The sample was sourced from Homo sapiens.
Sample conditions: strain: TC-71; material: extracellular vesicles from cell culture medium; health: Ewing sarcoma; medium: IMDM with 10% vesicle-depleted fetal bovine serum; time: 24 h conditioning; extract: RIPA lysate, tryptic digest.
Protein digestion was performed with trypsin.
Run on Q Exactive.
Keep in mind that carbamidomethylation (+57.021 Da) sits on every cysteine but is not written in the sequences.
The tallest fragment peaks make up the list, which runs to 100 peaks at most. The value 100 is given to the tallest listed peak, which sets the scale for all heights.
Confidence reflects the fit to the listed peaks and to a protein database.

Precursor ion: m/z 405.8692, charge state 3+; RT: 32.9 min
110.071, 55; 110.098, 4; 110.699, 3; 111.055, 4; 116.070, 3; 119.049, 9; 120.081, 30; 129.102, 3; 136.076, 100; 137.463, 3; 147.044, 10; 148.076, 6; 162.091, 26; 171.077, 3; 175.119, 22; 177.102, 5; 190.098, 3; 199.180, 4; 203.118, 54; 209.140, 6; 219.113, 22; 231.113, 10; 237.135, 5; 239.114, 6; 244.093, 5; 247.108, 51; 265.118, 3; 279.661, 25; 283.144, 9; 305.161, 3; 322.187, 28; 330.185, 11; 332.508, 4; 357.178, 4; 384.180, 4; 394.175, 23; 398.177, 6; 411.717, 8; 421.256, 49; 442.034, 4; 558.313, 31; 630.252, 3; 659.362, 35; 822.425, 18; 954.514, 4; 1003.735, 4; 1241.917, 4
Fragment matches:
175.119: y1 +R
322.187: y2 +F
421.256: y3 +V
558.313: y4 +H
279.661: y4++
659.362: y5 +T
330.185: y5++
822.425: y6 +Y
411.717: y6++
247.108: b2 +(+26.02)-YG
394.175: b3 +F
398.177: b6++ +YTH
305.161: y2-NH3
162.091: a1
219.113: a2
209.140: HV-CO internal
237.135: HV internal
239.114: TH internal
265.118: YT internal
110.071: immonium H
120.081: immonium F
136.076: immonium Y
Best match: (+26.02)-YGFYTHVFR (85%)
Mods: an acetaldehyde adduct on the N-terminus; Precursor mass error: -1.2 ppm; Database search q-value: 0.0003; Order not fixed by the main ion series: Y1-G2